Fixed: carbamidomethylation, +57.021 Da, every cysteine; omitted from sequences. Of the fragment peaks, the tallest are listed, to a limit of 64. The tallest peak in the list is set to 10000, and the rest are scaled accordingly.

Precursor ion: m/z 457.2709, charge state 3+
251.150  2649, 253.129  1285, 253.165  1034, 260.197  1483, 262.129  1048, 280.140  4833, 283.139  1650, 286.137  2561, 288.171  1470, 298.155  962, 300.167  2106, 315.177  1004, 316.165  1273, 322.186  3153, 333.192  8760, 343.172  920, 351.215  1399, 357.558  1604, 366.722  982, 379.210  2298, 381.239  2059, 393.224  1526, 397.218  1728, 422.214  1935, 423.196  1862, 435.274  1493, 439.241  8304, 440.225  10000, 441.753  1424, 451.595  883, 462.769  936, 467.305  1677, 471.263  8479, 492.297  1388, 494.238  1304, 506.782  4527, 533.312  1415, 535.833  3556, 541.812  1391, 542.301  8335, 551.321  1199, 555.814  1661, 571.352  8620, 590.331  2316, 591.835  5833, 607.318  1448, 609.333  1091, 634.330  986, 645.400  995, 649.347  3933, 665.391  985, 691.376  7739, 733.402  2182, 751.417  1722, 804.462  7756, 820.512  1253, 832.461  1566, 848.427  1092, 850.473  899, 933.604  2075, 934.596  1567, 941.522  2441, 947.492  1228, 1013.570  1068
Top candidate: DIAHLLRPGHLK
Probability: 90%
Modifications: none
Chemical formula: C62H104N20O15
Calculated monoisotopic mass: 1368.7990 Da
Intensity explained: 15%
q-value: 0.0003
Measured neutral mass: 1368.791 Da
Interpreted peaks:
251.150  2649 ?, 253.129  1285 ?, 253.165  1034 ?, 260.197  1483 y2, 262.129  1048 ?, 280.140  4833 ?, 283.139  1650 ?, 286.137  2561 ?, 288.171  1470 ?, 298.155  962 ?, 300.167  2106 ?, 315.177  1004 ?, 316.165  1273 ?, 322.186  3153 ?, 333.192  8760 ?, 343.172  920 ?, 351.215  1399 ?, 357.558  1604 y9+++, 366.722  982 ?, 379.210  2298 ?, 381.239  2059 y10+++, 393.224  1526 ?, 397.218  1728 ?, 422.214  1935 ?, 423.196  1862 ?, 435.274  1493 ?, 439.241  8304 ?, 440.225  10000 ?, 441.753  1424 ?, 451.595  883 p-NH3+++, 462.769  936 ?, 467.305  1677 y8++, 471.263  8479 ?, 492.297  1388 ?, 494.238  1304 ?, 506.782  4527 ?, 533.312  1415 ?, 535.833  3556 y9++, 541.812  1391 ?, 542.301  8335 ?, 551.321  1199 y5, 555.814  1661 b10++, 571.352  8620 y10++, 590.331  2316 ?, 591.835  5833 ?, 607.318  1448 ?, 609.333  1091 ?, 634.330  986 ?, 645.400  995 ?, 649.347  3933 ?, 665.391  985 ?, 691.376  7739 ?, 733.402  2182 ?, 751.417  1722 ?, 804.462  7756 ?, 820.512  1253 y7, 832.461  1566 ?, 848.427  1092 ?, 850.473  899 ?, 933.604  2075 y8, 934.596  1567 ?, 941.522  2441 ?, 947.492  1228 ?, 1013.570  1068 ?
Probably co-isolated: ADVAAHITGTVWK, 3+, precursor 456.91. Ions: b3 286.137, y2 333.192, y4 533.312, y5 590.331, y6 691.376, y7 804.462, y8 941.522

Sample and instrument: Biological source: Myxococcus xanthus. Recorded for this sample: material: cells; treatment: biotin 100 µM and cephalexin 35 µg/ml; time: 4 h; medium: 1% CTT liquid medium; extract: streptavidin enrichment of biotinylated proteins, on-bead tryptic digest. The digestion used trypsin. Measured on Orbitrap Exploris 480 (HCD).